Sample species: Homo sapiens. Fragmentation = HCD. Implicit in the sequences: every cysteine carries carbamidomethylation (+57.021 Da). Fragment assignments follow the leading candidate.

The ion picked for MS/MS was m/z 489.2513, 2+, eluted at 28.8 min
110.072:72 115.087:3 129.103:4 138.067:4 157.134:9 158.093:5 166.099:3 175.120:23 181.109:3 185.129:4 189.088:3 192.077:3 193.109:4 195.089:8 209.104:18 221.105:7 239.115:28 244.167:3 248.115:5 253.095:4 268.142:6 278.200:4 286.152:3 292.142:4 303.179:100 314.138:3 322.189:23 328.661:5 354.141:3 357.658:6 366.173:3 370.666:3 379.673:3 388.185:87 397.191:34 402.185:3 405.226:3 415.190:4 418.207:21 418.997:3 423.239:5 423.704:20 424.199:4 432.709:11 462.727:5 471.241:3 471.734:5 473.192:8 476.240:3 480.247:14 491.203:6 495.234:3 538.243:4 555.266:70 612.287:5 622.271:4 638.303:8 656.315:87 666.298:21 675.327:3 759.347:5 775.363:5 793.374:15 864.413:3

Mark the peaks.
{"y1 +R": 175.120, "y3 +GA": 303.179, "y4 +D": 418.207, "y5 +H": 555.266, "y6 +T": 656.315, "y6²⁺": 328.661, "y7 +H": 793.374, "y7²⁺": 397.191, "y8 +A": 864.413, "y8²⁺": 432.709, "b2 +LA": 185.129, "b3 +H": 322.189, "b4 +T": 423.239, "b6 +HD": 675.327, "y1-NH3": 158.093, "y3-NH3": 286.152, "y5-NH3": 538.243, "y6-H2O": 638.303, "y7-H2O": 775.363, "y7-H2O²⁺": 388.185, "y8-H2O²⁺": 423.704, "y8-NH3²⁺": 424.199, "b4-H2O": 405.226, "a2": 157.134, "p-H2O²⁺": 480.247, "int AH-CO": 181.109, "int AH": 209.104, "int HT-H2O": 221.105, "int HT": 239.115, "int HD": 253.095, "int THD": 354.141, "int HTHD": 491.203, "imm. H": 110.072}

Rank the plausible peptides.
LAHTHDGAR
Probability: 0.99
Runners-up: none

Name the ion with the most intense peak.
Peak at m/z 303.179, assigned y3: the last 3 residues (GAR), charge 1+.

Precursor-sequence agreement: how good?
The error is +4.3 ppm, given a calculated m/z of 489.2492.